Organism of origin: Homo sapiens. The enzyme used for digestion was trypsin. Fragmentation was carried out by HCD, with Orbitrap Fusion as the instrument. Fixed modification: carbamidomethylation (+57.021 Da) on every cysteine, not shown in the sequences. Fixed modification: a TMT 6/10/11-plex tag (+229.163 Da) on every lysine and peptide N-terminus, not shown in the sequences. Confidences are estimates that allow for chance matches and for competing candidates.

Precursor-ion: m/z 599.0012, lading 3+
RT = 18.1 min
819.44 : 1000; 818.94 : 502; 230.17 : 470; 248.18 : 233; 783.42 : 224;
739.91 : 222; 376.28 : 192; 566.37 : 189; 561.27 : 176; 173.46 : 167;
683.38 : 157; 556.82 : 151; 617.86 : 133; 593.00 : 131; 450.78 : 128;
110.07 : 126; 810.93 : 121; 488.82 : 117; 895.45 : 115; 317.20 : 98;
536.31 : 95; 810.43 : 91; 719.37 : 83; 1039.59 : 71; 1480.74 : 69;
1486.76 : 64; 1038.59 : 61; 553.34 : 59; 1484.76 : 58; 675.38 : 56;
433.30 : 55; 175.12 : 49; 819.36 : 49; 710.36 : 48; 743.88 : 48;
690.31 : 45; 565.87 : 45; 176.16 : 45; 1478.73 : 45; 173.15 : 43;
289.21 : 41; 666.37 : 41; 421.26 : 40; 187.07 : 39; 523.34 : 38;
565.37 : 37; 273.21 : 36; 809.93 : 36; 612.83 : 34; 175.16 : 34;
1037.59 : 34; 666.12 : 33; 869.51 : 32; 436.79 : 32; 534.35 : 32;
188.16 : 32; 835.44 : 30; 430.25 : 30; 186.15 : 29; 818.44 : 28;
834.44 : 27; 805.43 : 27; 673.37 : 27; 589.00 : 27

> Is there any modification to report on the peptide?
Modifications to report: none.

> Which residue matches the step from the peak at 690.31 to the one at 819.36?
The residue matching the gap of 129.05 is glutamate (E), residue mass 129.04.

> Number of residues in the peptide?
Peptide length = 9 residues.

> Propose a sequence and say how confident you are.
SEDEEGWKK
Probability: 99%

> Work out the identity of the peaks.
376.28: y_1
488.82: y_4²⁺
553.34: y_5²⁺
617.86: y_6²⁺
675.38: y_7²⁺
317.20: b_1
561.27: b_3
690.31: b_4
819.36: b_5
710.36: b_8²⁺
666.37: y_7-H2O²⁺
289.21: a_1
593.00: precursor-H2O³⁺
230.17: tag ion